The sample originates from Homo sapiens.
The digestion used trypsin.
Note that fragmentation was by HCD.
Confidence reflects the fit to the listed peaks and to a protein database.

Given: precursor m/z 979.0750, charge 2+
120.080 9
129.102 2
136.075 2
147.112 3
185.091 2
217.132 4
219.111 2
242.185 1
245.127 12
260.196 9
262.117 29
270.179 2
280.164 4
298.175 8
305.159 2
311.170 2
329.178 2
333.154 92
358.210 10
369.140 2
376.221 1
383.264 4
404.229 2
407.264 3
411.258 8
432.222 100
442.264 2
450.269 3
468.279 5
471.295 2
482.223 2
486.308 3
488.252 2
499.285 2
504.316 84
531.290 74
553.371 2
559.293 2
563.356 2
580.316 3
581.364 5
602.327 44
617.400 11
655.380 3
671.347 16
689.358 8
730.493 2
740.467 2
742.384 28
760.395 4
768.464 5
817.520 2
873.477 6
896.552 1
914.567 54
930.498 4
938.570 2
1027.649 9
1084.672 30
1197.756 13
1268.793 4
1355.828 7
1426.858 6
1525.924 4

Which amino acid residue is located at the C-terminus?
Lysine (K)

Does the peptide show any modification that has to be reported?
Yes, it carries carbamylation on the N-terminus.

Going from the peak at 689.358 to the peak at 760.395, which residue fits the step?
The peaks are 71.037 apart, matching alanine (A) with residue mass 71.037.

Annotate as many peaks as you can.
147.112 [y1], 260.196 [y2], 407.264 [y3], 504.316 [y4], 617.400 [y5], 817.520 [y7], 914.567 [y8], 1027.649 [y9], 1084.672 [y10], 1197.756 [y11], 1268.793 [y12], 1355.828 [y13], 1426.858 [y14], 1525.924 [y15], 262.117 [b2], 333.154 [b3], 432.222 [b4], 531.290 [b5], 602.327 [b6], 689.358 [b7], 760.395 [b8], 873.477 [b9], 930.498 [b10], 129.102 [y1-H2O], 242.185 [y2-H2O], 486.308 [y4-H2O], 896.552 [y8-H2O], 671.347 [b7-H2O], 742.384 [b8-H2O], 305.159 [a3], 404.229 [a4], 185.091 [int(PS)], 217.132 [int(PF-CO)], 219.111 [int(FA)], 245.127 [int(PF)], 270.179 [int(AVV)], 280.164 [int(IPS-H2O)], 298.175 [int(IPS)], 329.178 [int(VASA)], 358.210 [int(LPF)], 411.258 [int(IPSL)], 471.295 [int(LLPF)], 655.380 [int(PSLLPF)], 120.080 [imm(F)]

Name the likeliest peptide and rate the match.
[+43.0058]-AFAVVASALGIPSLLPFLK [firm, 99%]

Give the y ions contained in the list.
y1, y2, y3, y4, y5, y7, y8, y9, y10, y11, y12, y13, y14 and y15.